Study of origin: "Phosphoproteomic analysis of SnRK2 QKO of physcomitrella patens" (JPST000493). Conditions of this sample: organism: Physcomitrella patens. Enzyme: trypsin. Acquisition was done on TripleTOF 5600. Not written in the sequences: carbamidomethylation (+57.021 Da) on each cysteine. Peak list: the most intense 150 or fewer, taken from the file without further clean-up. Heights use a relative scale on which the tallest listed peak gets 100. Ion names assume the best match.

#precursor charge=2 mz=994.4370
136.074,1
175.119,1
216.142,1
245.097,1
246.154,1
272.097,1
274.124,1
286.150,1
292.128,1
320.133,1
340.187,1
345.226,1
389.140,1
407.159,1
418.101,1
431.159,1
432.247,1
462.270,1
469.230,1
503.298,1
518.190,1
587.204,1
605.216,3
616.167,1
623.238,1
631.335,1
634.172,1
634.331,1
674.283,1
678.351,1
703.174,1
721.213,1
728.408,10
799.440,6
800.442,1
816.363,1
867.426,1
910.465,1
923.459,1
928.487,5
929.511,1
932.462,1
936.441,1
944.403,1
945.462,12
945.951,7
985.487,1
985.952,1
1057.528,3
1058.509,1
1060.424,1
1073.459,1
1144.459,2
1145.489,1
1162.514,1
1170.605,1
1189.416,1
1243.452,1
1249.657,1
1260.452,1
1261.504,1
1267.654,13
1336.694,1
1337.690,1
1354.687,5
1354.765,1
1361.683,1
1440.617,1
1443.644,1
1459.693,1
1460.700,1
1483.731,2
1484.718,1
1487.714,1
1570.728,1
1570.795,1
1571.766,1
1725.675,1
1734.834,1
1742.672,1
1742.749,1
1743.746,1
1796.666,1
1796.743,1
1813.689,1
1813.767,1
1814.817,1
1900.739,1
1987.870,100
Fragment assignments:
136.074  imm(Y)
175.119  y1
246.154  y2
340.187  int PLE
345.226  y3
407.159  b4-H3PO4
418.101  b3
432.247  y4
469.230  int PLEE
503.298  y5
616.167  b5-H2O
623.238  b6-H3PO4
634.172  b5
634.331  y12²⁺
721.213  b6
728.408  y7
799.440  y8
800.442  y8 iso1
867.426  y16²⁺
910.465  y9-H2O
928.487  y9
1057.528  y10
1170.605  y11
1189.416  b10
1249.657  y12-H2O
1260.452  b11
1267.654  y12
1336.694  y13-H2O
1337.690  y13-H2O iso1
1354.687  y13
1483.731  y14
1725.675  b16-NH3
1796.743  b17-NH3
1813.767  b17
Proposed peptides:
1) S(ph)SYSESPLEEAPQASVAR - low
2) SS(ph)YSESPLEEAPQASVAR - very low
3) SSYS(ph)ESPLEEAPQASVAR - very low
4) SSY(ph)SESPLEEAPQASVAR - very low
The doubt is over which residue is modified.